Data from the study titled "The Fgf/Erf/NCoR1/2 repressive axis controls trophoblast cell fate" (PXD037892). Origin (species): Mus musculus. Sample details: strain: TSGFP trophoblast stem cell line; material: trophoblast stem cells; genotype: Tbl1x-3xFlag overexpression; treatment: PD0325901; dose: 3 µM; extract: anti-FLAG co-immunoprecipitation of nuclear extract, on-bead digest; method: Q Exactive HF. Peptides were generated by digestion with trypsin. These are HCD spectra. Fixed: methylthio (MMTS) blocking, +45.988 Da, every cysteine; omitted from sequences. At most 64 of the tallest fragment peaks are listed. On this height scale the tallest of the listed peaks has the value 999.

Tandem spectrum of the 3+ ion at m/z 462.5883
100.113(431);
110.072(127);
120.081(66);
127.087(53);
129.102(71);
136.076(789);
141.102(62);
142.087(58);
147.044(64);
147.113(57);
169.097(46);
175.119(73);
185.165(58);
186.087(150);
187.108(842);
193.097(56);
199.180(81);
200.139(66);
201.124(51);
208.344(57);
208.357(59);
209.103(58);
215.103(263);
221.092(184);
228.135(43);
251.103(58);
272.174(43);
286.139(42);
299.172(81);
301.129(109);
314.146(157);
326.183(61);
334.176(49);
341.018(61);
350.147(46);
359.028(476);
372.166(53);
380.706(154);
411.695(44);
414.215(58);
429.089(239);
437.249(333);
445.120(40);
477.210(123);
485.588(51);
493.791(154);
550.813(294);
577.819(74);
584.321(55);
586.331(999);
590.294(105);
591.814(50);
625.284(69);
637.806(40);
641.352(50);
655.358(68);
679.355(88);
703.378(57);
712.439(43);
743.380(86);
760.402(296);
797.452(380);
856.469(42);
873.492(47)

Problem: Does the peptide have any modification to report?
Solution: No, there is none to report.

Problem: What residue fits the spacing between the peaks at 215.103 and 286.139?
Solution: Observed 71.036, residue mass 71.037, matched to alanine (A).

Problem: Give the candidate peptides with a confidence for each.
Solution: DVANIISSTGRPR
Conf.: fairly confident

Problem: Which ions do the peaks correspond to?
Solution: y1 (175.119), y2 (272.174), y7 (760.402), y7 2+ (380.706), y8 (873.492), y8 2+ (437.249), y9 2+ (493.791), y10 2+ (550.813), b2 (215.103), b3 (286.139), y6-H2O (655.358), y7-NH3 (743.380), y8-NH3 (856.469), y11-NH3 2+ (577.819), a2 (187.108), internal AN (186.087), internal NI-CO (200.139), internal IS (201.124), internal NI (228.135), internal ANI (299.172)